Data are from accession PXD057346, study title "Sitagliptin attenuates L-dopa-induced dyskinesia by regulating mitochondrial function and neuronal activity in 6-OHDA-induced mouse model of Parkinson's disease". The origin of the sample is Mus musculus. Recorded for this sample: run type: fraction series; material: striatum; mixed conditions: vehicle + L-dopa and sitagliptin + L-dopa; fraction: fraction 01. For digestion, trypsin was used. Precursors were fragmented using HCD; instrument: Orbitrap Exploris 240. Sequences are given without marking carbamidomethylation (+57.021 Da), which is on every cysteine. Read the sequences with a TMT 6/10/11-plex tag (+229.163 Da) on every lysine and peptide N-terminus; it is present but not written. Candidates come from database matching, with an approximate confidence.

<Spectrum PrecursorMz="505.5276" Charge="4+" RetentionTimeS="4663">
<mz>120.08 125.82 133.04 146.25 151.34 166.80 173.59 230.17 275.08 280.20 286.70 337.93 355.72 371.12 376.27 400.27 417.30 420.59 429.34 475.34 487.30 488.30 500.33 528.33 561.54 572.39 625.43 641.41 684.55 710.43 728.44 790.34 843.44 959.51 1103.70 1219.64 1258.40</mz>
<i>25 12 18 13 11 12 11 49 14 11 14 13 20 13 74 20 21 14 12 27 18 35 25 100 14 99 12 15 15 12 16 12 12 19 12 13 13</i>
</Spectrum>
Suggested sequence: LGQLSCALCNTPVK (confidence 99%)
Mods: only the fixed ones; Molecular formula: C81[13C]8H153N21[15N]2O25S2; Precursor error: -12.1 ppm; Matched intensity: 59%; Residues whose order the peaks leave open: L1-G2, C6-A7, L8-T11
What each peak is: 376.27: y1 | 475.34: y2 | 572.39: y3 | 286.70: y3 2+ | 400.27: b2 | 528.33: b3 | 641.41: b4 | 728.44: b5 | 959.51: b7 | 710.43: b5-H2O | 500.33: a3 | 275.08: CN internal | 133.04: immonium C(cam) | 230.17: tag ion